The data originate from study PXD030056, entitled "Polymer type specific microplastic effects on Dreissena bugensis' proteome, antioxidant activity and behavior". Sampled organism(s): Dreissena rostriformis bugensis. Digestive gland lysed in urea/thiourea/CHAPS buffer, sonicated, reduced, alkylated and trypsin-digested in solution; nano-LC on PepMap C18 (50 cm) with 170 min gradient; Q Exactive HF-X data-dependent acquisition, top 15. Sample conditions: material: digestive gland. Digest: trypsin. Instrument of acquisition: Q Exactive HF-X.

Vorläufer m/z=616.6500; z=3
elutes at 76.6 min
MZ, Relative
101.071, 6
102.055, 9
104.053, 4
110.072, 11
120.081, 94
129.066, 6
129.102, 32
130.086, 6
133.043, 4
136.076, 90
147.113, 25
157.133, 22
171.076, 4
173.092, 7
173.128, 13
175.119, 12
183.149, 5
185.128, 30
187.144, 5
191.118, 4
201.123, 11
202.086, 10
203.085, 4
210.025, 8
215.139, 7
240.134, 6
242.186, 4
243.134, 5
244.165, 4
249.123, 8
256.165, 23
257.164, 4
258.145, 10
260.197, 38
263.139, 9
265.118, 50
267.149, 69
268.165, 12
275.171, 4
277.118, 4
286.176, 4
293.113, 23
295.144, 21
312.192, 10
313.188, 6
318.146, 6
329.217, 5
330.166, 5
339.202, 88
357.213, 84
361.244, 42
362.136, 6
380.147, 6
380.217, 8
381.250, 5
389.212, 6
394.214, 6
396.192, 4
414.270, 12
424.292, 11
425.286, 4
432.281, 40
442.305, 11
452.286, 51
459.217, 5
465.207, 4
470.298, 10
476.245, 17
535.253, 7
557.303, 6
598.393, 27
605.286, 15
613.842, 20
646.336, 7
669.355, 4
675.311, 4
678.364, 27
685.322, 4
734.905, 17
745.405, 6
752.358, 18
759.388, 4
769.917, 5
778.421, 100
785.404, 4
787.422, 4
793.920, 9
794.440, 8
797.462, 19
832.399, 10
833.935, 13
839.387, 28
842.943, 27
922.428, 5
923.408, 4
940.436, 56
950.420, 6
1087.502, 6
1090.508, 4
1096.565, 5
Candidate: YESLELC[+57.0215]RPVIQQGR
Conf.: confident, 99%
Monoisotopic mass: 1846.9360 Da
Error: -4.2 ppm
Backbone bonds with an ion: 8 of 14
From protein: Clathrin heavy chain linker core motif domain-containing protein (DPMN_010658, A0A9D4N2N6)
Protein positions: 439-453
Neutral mass: 1846.928 Da
Residues whose order the peaks leave open: C7-R8, P9-G14
Peaks accounted for:
ion	m/z
y1+	175.119
y7+	797.462
y9++	557.303
y10++	613.842
y11++	678.364
y12++	734.905
y13++	778.421
y14++	842.943
b2+	293.113
b3+	380.147
y9-NH3+	1096.565
y11-H2O++	669.355
y14-H2O++	833.935
b3-H2O+	362.136
a2+	265.118
int. ESL	330.166
immonium Q	101.071
immonium E	102.055
immonium C(cam)	133.043
immonium Y	136.076